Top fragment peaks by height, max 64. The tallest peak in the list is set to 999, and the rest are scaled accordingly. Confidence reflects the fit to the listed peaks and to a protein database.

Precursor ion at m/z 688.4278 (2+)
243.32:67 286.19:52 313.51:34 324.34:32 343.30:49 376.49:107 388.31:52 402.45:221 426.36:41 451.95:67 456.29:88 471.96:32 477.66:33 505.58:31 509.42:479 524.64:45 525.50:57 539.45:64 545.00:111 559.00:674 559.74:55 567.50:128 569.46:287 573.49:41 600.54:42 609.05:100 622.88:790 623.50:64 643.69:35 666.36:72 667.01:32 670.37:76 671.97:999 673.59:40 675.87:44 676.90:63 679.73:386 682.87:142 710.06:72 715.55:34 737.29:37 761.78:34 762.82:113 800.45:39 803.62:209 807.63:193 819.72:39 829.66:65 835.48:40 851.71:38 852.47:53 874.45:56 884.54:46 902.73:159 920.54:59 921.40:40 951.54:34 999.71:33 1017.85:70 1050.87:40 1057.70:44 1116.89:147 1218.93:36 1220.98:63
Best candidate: [TMT6plex]-LILPHVDVQL, high, 99%
Calculated monoisotopic mass: 1374.8438 Da
Error: -2.0 ppm
Intensity explained: 53%
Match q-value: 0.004
From protein: Isocitrate dehydrogenase [NADP], mitochondrial (Idh2, P54071)
Taxon: Mus musculus
Neutral mass: 1374.841 Da
Peak annotations:
ion	m/z
y5	573.49
y7	807.63
y8	920.54
b1	343.30
b3	569.46
b5	803.62
b5 2+	402.45
b6	902.73
b7	1017.85
b7 2+	509.42
b8	1116.89
b8 2+	559.00
b9 2+	622.88
b6-H2O	884.54
b7-H2O	999.71
b2 or y4-H2O	456.29
prec-H2O 2+	679.73
y8 13C	921.40

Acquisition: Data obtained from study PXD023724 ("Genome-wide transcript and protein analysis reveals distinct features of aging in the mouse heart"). The biological material was derived from Mus musculus. Experimental condition: strain: Diversity Outbred; material: heart; mixed in run: 10 mice of ages 6, 12 and 18 months, both sexes. The enzyme used for digestion was trypsin. Tandem mass spectra were obtained on Orbitrap Fusion by means of CID fragmentation. The fragment scans are low resolution (about ±0.5 m/z).